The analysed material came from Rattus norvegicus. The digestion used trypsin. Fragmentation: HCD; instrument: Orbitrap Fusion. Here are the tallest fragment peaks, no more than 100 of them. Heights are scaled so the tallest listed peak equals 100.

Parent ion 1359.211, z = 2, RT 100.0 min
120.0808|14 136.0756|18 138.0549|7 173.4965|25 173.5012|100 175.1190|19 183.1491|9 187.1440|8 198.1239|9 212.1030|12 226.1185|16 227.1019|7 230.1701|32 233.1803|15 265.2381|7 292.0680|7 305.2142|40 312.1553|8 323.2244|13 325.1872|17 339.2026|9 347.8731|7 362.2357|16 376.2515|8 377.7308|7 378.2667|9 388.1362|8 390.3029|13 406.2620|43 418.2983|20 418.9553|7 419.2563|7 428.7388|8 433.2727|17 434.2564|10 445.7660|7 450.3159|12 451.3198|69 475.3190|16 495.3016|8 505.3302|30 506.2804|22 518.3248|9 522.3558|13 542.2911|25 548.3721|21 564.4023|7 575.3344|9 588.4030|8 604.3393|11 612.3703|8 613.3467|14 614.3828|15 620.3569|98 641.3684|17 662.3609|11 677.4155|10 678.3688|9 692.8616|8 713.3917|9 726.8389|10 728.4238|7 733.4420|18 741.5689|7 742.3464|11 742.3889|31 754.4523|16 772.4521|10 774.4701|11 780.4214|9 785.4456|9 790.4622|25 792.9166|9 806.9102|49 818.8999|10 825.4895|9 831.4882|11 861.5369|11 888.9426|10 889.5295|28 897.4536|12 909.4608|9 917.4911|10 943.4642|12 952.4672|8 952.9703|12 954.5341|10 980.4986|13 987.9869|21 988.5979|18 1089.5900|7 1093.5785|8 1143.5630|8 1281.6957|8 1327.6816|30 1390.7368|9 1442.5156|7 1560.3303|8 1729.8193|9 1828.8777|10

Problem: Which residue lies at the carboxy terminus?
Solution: R, that is, arginine.

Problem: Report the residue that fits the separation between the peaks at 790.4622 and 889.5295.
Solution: The gap amounts to 99.0673; the matching residue is valine (V) at residue mass 99.0684.

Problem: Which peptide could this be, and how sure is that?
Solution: [+304.2071]-TVDIGVVSAEDALNYGFSGVMLR (confident)

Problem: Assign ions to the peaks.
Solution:
* 120.0808 = immonium F
* 136.0756 = immonium Y
* 175.1190 = y1
* 305.2142 = whole tag
* 378.2667 = a1
* 406.2620 = b1
* 505.3302 = b2
* 575.3344 = y5
* 620.3569 = b3
* 662.3609 = y6
* 733.4420 = b4
* 772.4521 = b5-H2O
* 790.4622 = b5
* 861.5369 = a6
* 889.5295 = b6
* 988.5979 = b7
* 1143.5630 = y10
* 1327.6816 = y12
* 1390.7368 = b11
* 1729.8193 = y16
* 1828.8777 = y17

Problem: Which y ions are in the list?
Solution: y1, y5, y6, y10, y12, y16 and y17.

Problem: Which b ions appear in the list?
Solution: b1, b2, b3, b4, b5, b6, b7 and b11.

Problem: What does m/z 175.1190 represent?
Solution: Peak at m/z 175.1190, assigned y1: the last residue (R), charge 1+.

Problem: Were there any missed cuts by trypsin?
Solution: There are none.